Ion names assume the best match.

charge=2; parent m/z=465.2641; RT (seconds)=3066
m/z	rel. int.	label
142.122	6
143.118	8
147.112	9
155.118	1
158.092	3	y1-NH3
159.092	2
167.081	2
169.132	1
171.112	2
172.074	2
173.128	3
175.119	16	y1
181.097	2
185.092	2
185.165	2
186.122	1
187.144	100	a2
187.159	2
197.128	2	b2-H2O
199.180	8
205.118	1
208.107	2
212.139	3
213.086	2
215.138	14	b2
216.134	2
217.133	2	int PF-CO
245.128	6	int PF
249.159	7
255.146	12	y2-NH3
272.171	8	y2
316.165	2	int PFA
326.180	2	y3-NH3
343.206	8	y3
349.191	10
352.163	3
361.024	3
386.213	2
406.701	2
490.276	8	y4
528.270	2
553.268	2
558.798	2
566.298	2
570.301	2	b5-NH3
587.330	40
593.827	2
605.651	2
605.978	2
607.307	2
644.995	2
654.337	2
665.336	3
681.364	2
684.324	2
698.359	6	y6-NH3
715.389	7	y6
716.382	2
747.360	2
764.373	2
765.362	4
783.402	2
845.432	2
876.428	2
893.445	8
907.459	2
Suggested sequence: TLQPFAPR
How sure: 99%
Also possible: none close
Chemical formula: C43H68N12O11
Monoisotopic mass: 928.5131 Da
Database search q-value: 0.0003
Source protein: Major vault protein (MVP, F6Q698)
Taxon: Equus caballus
Neutral mass: 928.514 Da

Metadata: Species: Equus caballus. Plasma lysed in Na2CO3 with inhibitors, sonicated, urea/thiourea denatured, reduced (DTT), alkylated (iodoacetamide), Lys-C/trypsin digested, lipids precipitated with formic acid, desalted; processed in batches of 12; LC-MS/MS on Orbitrap (Exactive Plus / Exploris 480). The enzyme used for digestion was trypsin. These are HCD spectra.